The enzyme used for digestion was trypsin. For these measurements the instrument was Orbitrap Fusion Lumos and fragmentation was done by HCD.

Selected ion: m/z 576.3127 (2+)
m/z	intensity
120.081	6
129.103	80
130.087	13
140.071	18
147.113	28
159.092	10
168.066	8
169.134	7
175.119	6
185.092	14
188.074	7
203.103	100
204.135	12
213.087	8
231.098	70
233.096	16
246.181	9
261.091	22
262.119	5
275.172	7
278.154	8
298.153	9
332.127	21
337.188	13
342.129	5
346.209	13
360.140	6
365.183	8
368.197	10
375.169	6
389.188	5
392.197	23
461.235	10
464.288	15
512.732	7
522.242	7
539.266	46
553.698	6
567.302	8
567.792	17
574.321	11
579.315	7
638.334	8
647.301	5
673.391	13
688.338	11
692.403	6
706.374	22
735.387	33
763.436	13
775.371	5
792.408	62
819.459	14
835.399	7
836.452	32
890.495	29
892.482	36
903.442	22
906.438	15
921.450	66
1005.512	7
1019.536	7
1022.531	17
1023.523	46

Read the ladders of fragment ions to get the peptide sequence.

The precursor, m/z 576.3127 with charge state 2+, has neutral mass 1150.611 Da.

y fragments, read from the C-terminus, starting with one water and one proton (19.018):
y1 147.113: +128.095 = K
y2 246.181: +99.068 = V
y4 464.288: +218.107 = a gap, perhaps A + F
y5 579.315: +115.027 = D
y6 692.403: +113.088 = L/I
y7 763.436: +71.033 = A
y8 892.482: +129.046 = E
y9 1023.523: +131.041 = M
Difference between MH+ and the last y ion: 128.10 = K

The b ions, taken from the N-terminus, build up from a proton (1.007):
b? 389.188: +388.181 = unidentified residues
b? 688.338: +299.150 = a gap, perhaps L/I + W
b? 835.399: +147.061 = F
b? 906.438: +71.039 = A
b? 1005.512: +99.074 = V
Subtract the last b ion from the whole peptide (MH+, less water): 128.10 = K

The spectrum matches KMEAIDFAVK, whose calculated mass is 1150.606 Da. The masses do not tell L from I, so that choice is not read from the ladders.

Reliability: 99%
Identified fragments: 129.10 (y1-H2O) | 1023.52 (y9) | 892.48 (y8) | 147.11 (y1) | 332.13 (internal-MEA) | 567.79 (p-NH3++) | 906.44 (b8) | 464.29 (y4) | 130.09 (y1-NH3) | 763.44 (y7) | 688.34 (b6) | 246.18 (y2) | 278.15 (b5-H2O++) | 567.30 (p-H2O++) | 579.32 (y5) | 835.40 (b7) | 1005.51 (b9) | 692.40 (y6) | 120.08 (F immonium) | 389.19 (b3)
Likely co-fragmented peptide: KWYVIDAAGK (2+, m/z 575.82): 204.14 (y2) | 275.17 (y3) | 346.21 (y4) | 461.24 (y5) | 574.32 (y6) | 673.39 (y7) | 836.45 (y8) | 1022.53 (y9)